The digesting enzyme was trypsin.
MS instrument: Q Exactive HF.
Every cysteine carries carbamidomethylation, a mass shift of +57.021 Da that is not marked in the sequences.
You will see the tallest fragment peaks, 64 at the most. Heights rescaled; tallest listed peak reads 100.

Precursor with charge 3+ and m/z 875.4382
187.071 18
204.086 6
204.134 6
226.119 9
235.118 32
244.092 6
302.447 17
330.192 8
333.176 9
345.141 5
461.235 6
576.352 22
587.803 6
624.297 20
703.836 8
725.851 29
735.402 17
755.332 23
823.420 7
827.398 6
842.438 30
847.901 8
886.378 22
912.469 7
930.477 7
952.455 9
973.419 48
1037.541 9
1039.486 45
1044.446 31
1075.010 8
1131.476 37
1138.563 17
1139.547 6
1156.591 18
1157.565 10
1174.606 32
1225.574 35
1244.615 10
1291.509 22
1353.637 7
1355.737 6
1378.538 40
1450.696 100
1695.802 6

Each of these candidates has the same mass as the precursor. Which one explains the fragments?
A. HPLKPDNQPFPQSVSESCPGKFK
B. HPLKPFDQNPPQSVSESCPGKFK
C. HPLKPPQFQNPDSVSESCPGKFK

A

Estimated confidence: 0.99
Ions assigned: 226.119 is internal QP, 235.118 is b2+, 330.192 is b3-H2O+, 576.352 is y5+, 587.803 is b10++, 725.851 is y13++, 823.420 is y7+, 847.901 is y15++, 912.469 is b8-H2O+, 930.477 is b8+, 952.455 is y8+, 1039.486 is y9+, 1075.010 is y19++, 1138.563 is y10+, 1156.591 is b10-H2O+, 1157.565 is b10-NH3+, 1174.606 is b10+, 1225.574 is y11+, 1353.637 is y12+, 1450.696 is y13+
Probably co-isolated: ADGESCSASMMYQEGK/2 at m/z 875.84, with 187.071 is b2+, 204.134 is y2+, 244.092 is b3+, 333.176 is y3+, 461.235 is y4+, 624.297 is y5+, 886.378 is y7+, 1044.446 is y9+, 1131.476 is y10+, 1291.509 is y11+, 1378.538 is y12+